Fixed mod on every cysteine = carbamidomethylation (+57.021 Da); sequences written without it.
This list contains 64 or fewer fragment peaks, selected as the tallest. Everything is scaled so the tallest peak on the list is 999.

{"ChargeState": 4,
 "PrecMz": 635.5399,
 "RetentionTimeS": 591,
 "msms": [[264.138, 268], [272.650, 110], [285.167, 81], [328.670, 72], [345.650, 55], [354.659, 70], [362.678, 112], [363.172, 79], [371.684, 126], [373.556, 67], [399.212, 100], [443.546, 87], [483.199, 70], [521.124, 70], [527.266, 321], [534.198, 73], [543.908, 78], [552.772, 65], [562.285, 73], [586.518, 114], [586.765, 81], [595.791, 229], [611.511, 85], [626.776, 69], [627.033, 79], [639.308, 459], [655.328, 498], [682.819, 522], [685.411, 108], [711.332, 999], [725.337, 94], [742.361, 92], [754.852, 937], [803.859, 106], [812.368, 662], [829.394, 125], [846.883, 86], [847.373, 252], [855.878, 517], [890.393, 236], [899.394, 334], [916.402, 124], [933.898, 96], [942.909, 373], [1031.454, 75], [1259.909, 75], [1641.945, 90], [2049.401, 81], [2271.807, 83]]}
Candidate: RQNQQSSSDSGSSSSSEDERPKR [99%]
Mods: none | Formula: C95H159N37O45 | Calculated monoisotopic mass: 2538.1291 Da
Labelled peaks:
264.14 → b4++
285.17 → b2
362.68 → b6-H2O++
363.17 → b6-NH3++
371.68 → b6++
399.21 → b3
527.27 → b4
595.79 → y10++
639.31 → y11++
655.33 → b5
682.82 → y12++
685.41 → y5
711.33 → y13++
725.34 → b6-NH3
742.36 → b6
754.85 → y14++
803.86 → y15-NH3++
812.37 → y15++
829.39 → b7
846.88 → y16-H2O++
847.37 → y16-NH3++
855.88 → y16++
890.39 → y17-H2O++
899.39 → y17++
933.90 → y18-H2O++
942.91 → y18++
1031.45 → b9

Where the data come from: Taxonomy: Homo sapiens. Sample conditions: strain: HEK293T; material: cells. Protease used: trypsin. Fragmentation used: HCD.